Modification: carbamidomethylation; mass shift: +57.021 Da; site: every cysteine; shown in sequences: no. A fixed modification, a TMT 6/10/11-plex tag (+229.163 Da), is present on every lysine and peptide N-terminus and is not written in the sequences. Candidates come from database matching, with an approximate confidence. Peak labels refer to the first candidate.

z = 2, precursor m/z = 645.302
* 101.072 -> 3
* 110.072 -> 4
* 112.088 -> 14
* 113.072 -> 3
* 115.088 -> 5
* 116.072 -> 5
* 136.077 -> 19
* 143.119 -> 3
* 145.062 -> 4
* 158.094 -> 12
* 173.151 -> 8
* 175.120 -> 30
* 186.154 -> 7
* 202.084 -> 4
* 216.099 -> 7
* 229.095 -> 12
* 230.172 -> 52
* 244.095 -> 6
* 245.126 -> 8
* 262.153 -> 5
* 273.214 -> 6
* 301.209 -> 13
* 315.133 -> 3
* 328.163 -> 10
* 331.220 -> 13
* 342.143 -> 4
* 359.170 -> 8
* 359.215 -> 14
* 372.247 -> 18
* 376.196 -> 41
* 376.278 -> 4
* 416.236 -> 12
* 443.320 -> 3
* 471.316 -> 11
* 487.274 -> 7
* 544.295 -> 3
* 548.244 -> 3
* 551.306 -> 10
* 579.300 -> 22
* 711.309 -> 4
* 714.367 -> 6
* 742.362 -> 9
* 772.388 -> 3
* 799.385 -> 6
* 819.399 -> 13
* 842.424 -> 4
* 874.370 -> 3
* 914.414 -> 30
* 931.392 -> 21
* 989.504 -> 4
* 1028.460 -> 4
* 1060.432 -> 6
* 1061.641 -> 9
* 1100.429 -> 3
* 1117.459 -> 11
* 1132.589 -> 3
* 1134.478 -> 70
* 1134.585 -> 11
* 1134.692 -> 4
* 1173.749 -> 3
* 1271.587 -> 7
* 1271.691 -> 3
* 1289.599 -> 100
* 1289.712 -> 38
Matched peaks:
ion	m/z
y(1) +R	175.120
y(2) +S	262.153
y(3) +N	376.196
y(5) +GD	548.244
y(6) +Y	711.309
y(7) +Y	874.370
y(8) +G	931.392
b(1) +E	359.215
b(2) +G	416.236
b(3) +Y	579.300
b(4) +Y	742.362
b(5) +G	799.385
b(6) +D	914.414
b(7) +N	1028.460
y(1)-NH3	158.094
y(2)-NH3	245.126
y(3)-NH3	359.170
a(1)	331.220
a(3)	551.306
a(4)	714.367
precursor	1289.599
immonium R-NH3	112.088
immonium Y	136.077
tag ion	230.172
Potential peptides:
  EGYYGDNSR - 99%
Mods: only the fixed ones
Molecular formula: C52[13C]4H81N14[15N]O20
Intensity explained: 56%
Source protein: Methionine aminopeptidase (map, Q0KA15)
Protein positions: 108-116
Species: Cupriavidus necator
Neutral mass: 1288.589 Da
Residues whose order the peaks leave open: none

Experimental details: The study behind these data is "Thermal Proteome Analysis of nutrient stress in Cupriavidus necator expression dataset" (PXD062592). The specimen is from Cupriavidus necator H16. Recorded for this sample: strain: H16; material: cells. Peptides were generated by digestion with trypsin. The instrument used was Q Exactive. Peaks come from MaxQuant's processed lists, in which most multiply charged fragments are given as 1+.